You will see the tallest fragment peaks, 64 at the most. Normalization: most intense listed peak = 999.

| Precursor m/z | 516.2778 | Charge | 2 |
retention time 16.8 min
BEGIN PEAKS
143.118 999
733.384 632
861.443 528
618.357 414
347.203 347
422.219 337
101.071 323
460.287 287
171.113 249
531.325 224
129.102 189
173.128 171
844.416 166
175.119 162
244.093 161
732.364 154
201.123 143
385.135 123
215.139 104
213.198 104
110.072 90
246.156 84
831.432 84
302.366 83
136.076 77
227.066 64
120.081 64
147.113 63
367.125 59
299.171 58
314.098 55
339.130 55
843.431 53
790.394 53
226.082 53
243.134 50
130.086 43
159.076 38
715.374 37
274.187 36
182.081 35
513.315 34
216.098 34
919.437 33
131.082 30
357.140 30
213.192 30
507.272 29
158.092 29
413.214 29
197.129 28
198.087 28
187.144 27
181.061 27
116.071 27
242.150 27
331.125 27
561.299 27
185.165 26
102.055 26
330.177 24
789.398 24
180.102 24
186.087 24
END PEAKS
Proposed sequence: GIQDSALTAR (prob. 99%)
PTMs: none; Elemental formula: C42H74N14O16; Theoretical neutral mass: 1030.5407 Da; Intensity explained: 71%; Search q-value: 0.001; Measured neutral mass: 1030.541 Da
Peak identities: 101.071 imm. Q, 131.082 int(SA-CO), 143.118 a2, 158.092 y1-NH3, 159.076 int(SA), 171.113 b2, 175.119 y1, 187.144 int(LT-CO), 197.129 int(LT-H2O), 215.139 int(LT), 216.098 int(QD-CO), 242.150 int(IQ), 244.093 int(QD), 246.156 y2, 299.171 b3, 330.177 y3-NH3, 331.125 int(QDS), 347.203 y3, 422.219 y8-H2O++, 460.287 y4, 507.272 parent-H2O++, 513.315 y5-H2O, 531.325 y5, 618.357 y6, 715.374 y7-H2O, 733.384 y7, 843.431 y8-H2O, 844.416 y8-NH3, 861.443 y8

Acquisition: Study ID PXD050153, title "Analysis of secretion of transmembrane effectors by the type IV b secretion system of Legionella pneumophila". Sample organism: Legionella pneumophila. The digest was prepared with trypsin. Spectra were recorded on Q Exactive using HCD fragmentation.